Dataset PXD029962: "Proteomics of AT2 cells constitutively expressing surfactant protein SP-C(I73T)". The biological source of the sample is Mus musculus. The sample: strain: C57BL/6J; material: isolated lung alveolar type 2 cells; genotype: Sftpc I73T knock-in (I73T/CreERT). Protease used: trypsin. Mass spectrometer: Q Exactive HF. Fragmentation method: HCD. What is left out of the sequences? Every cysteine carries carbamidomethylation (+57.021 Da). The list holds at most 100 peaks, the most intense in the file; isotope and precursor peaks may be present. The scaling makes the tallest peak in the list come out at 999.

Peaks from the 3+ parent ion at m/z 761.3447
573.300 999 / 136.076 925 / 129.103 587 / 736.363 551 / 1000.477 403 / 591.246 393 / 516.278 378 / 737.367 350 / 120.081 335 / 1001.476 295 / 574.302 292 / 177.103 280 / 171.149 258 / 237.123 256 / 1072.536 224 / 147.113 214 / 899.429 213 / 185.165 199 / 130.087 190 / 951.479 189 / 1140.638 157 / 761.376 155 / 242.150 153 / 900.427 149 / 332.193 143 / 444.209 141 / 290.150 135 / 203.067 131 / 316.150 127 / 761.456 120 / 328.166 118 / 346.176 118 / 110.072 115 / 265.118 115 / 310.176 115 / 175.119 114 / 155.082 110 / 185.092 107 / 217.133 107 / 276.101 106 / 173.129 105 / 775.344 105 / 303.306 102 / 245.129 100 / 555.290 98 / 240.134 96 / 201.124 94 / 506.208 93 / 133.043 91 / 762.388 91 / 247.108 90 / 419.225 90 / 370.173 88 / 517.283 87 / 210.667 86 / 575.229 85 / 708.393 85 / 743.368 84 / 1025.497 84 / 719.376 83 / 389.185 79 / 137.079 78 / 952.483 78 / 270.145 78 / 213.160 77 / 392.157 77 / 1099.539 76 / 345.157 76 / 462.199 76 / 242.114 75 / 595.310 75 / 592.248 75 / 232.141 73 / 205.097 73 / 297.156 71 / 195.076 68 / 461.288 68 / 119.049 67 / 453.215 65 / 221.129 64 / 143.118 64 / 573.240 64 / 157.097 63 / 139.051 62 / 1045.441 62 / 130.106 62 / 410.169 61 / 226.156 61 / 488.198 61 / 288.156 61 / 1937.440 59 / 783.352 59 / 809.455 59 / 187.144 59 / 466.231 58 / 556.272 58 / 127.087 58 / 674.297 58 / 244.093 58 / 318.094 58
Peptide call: SDIQM[Oxidation]PFTCSVTYYGPSGQK
Posterior probability: 0.99
Elemental formula: C99H148N24O34S2; Mass error: +4.0 ppm; Matched intensity: 66%; Bond coverage: 13 of 19; Protein match: CD166 antigen (Alcam, Q61490); Order not shown by the fragments: S1-D2, P6-S10, G18-Q19
Fragment assignments: 120.081: F immonium, 127.087: int(GP-28), 129.103: y1-18, 130.087: y1-17, 130.106: y1-18 iso1, 133.043: C(cam) immonium, 136.076: Y immonium, 137.079: Y immonium iso1, 147.113: y1, 155.082: int(GP), 157.097: int(PS-28), 173.129: int(VT-28), 185.092: int(PS), 201.124: int(VT), 203.067: b2, 217.133: int(PF-28), 237.123: int(TY-28), 242.114: int(GPS), 242.150: int(IQ), 245.129: int(PF), 247.108: int(TY-18), 265.118: int(TY), 276.101: int(QM[Oxidation]), 288.156: a3, 316.150: b3, 328.166: int(PFT-18), 332.193: y3, 346.176: int(PFT), 370.173: int(PSGQ), 389.185: int(IQM[Oxidation]), 419.225: y4, 444.209: b4, 506.208: int(PFTC), 516.278: y5, 517.283: y5 iso1, 555.290: y6-18, 556.272: y6-17, 573.240: b5-18, 573.300: y6, 574.302: y6 iso1, 591.246: b5, 592.248: b5 iso1, 736.363: y7, 737.367: y7 iso1, 899.429: y8, 900.427: y8 iso1, 1000.477: y9, 1001.476: y9 iso1, 1099.539: y10